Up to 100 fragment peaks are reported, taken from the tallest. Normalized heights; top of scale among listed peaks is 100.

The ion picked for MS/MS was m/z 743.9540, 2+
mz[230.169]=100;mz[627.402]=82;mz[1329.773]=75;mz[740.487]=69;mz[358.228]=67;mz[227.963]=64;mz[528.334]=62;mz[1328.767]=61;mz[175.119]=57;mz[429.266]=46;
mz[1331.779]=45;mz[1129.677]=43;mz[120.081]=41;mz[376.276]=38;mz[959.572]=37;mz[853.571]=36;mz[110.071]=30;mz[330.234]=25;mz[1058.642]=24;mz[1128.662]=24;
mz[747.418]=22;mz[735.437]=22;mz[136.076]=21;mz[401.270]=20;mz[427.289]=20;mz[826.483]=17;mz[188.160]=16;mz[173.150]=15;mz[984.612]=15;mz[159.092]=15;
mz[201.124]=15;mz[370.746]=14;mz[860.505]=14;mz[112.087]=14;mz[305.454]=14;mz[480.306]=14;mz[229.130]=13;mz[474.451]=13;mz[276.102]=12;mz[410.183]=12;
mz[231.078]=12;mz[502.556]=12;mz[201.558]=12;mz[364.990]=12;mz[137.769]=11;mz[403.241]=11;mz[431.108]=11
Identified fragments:
175.119: y(1)
747.418: y(7)
860.505: y(8)
959.572: y(9)
1058.642: y(10)
1129.677: y(11)
358.228: b(1)
429.266: b(2)
528.334: b(3)
627.402: b(4)
740.487: b(5)
853.571: b(6)
984.612: b(7)
1128.662: b(9)
229.130: y(2)-NH3
330.234: a(1)
401.270: a(2)
735.437: parent-NH3^2+
201.124: int. SL
276.102: int. MGS
112.087: Imm-R-NH3
230.169: intact tag
Peptide matches: {"(tmt)-QAVVILMGSLAR": 0.99}
Modified residues: a TMT 6/10/11-plex tag on the N-terminus; Formula: C63[13C]4H120N17[15N]O17S; Theoretical neutral mass: 1485.8904 Da; Explained intensity: 57%; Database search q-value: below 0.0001; Source protein: Lethal (3) 80Fj, isoform A (l(3)80Fj, Q7PLL6); Location: 1275-1286; Observed mass: 1485.893 Da

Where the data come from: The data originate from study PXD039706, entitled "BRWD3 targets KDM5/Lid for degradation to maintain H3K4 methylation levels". The specimen is from Drosophila melanogaster. Experimental condition: material: embryos; time: 18-24 h after egg laying; extract: anti-HA immunoprecipitation; mixed conditions: BRWD3-HA IP and Oregon-R control IP, 3 replicates each. Proteolytic enzyme: trypsin. Setup: Orbitrap Fusion, HCD.